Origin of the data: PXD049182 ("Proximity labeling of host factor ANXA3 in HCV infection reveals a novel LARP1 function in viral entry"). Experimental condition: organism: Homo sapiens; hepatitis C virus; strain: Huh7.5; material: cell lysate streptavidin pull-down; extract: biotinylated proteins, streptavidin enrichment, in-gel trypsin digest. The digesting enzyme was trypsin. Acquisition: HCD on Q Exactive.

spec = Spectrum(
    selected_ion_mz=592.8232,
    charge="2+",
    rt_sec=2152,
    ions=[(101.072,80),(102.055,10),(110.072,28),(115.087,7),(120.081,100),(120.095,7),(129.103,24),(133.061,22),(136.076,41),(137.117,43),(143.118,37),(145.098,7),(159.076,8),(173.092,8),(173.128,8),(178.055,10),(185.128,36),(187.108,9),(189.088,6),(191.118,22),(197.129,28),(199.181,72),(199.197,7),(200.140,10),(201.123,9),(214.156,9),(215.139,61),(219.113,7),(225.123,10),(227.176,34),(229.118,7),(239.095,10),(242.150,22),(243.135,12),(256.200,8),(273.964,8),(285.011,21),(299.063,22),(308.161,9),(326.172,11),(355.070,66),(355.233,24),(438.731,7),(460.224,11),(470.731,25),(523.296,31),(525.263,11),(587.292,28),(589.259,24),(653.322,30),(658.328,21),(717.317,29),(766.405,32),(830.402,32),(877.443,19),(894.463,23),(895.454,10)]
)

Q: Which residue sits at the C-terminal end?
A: Arginine (R)

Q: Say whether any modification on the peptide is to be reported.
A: Yes, the peptide is modified: oxidation on M8 and a heavy SILAC label on R9.

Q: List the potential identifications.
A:
* LLQLQEQM(ox)R(+10): 99%

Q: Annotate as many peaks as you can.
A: 101.07 (immonium Q) | 199.18 (a2) | 185.13 (y1) | 227.18 (b2) | 830.40 (y6) | 766.41 (y6-CH4SO) | 653.32 (y5-CH4SO) | 717.32 (y5) | 470.73 (y7-H2O²⁺) | 355.23 (b3) | 589.26 (y4) | 894.46 (y7-CH4SO) | 525.26 (y4-CH4SO) | 460.22 (y3) | 102.06 (immonium E)

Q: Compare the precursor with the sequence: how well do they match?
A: Error +5.0 ppm vs. calculated m/z 592.8202.

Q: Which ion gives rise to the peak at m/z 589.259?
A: The peak at m/z 589.259 is y4: the last 4 residues (EQMR), charge 1+.

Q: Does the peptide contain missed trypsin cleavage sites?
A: Count: 0.

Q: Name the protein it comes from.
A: Desmoplakin (DSP, P15924, Homo sapiens), residues 142 to 150.